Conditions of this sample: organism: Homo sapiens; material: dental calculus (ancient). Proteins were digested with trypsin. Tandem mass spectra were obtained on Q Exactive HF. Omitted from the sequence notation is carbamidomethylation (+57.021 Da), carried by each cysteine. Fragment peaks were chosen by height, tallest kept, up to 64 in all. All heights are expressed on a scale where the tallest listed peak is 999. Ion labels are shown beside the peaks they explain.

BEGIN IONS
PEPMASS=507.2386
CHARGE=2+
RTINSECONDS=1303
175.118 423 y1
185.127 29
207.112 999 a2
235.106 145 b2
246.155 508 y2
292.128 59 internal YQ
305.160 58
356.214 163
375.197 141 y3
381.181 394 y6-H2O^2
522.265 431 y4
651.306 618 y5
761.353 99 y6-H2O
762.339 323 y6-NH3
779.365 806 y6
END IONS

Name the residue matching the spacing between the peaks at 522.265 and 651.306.
A difference of 129.041 is observed; it matches glutamate (E), residue mass 129.043.

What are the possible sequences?
AYQEFQ(+0.98)AR, near certain

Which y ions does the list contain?
y1, y2, y3, y4, y5 and y6.